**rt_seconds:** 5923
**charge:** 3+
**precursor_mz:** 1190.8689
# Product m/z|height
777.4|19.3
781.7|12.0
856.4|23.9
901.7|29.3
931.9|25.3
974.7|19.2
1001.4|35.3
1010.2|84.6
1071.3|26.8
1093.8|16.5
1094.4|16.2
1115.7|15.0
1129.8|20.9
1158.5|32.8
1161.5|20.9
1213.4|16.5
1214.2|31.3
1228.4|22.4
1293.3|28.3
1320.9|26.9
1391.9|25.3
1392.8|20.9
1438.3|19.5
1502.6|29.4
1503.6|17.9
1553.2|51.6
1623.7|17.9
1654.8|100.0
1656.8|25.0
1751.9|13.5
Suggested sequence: GSDWLGDQDAIHYMTEQAPAAVVELENYGM[Oxidation]PF
Probability correct: 90%
Lower-ranked matches: none
Molecular formula: C158H228N38O53S2
Theoretical neutral mass: 3569.5755 Da
Mass error: +2.6 ppm
Share of listed intensity explained: 52%
Order not fixed by the main ion series: G1-I11, H12-E16, P19-A20, L25-M30, P31-F32
What each peak is:
- y7-NH3, 856.4
- b16-H2O++ or b16-NH3++, 901.7
- b17++, 974.7
- b18++, 1010.2
- b20++, 1093.8
- b21++, 1129.8
- b11, 1158.5
- y10, 1214.2
- b23++, 1228.4
- b24++, 1293.3
- y15, 1623.7
- b30++, 1654.8
- y16, 1751.9

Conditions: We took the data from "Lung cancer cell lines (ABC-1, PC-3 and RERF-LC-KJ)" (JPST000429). The origin of the sample is Homo sapiens. Sample conditions: strain: PC-3; material: cells; health: lung adenocarcinoma. The proteins had been digested by trypsin. Precursors were fragmented using CID; instrument: LTQ Orbitrap. The fragment scans are low resolution (about ±0.5 m/z).